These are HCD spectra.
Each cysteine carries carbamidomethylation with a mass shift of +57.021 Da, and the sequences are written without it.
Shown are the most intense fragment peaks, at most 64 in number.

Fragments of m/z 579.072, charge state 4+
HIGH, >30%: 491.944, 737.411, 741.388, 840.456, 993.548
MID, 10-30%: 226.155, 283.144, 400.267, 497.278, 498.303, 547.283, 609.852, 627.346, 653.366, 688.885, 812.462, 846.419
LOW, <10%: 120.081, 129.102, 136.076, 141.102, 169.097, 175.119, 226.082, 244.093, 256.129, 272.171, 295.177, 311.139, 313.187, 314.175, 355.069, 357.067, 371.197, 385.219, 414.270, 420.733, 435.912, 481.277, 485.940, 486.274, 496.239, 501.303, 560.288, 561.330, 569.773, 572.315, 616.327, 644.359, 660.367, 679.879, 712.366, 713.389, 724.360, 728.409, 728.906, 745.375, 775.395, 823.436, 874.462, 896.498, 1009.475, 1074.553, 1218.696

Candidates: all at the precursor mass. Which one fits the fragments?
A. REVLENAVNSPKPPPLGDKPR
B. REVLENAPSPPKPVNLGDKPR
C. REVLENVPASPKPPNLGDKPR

Candidate C. Compare the matched b and y ions: 10 for A, 11 for B and 23 for C.

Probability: 99%
Interpreted peaks:
141.102	PA-CO internal
169.097	PA internal
175.119	y1
226.082	EN-H2O internal
226.155	PK internal
244.093	EN internal
256.129	PAS internal
272.171	y2
295.177	SPK-H2O internal
313.187	SPK internal
314.175	b5²⁺
371.197	b6²⁺
385.219	b3
400.267	y3
420.733	b7²⁺
435.912	y12³⁺
481.277	b4-NH3
491.944	y14³⁺
497.278	y9²⁺
498.303	b4
561.330	y10²⁺
572.315	y5
609.852	y11²⁺
627.346	b5
644.359	y12-H2O²⁺
653.366	y12²⁺
679.879	y13-H2O²⁺
688.885	y13²⁺
713.389	a6
724.360	b6-NH3
728.409	y14-H2O²⁺
728.906	y14-NH3²⁺
737.411	y14²⁺
741.388	b6
812.462	a7
823.436	b7-NH3
840.456	b7
896.498	y8
993.548	y9
1218.696	y11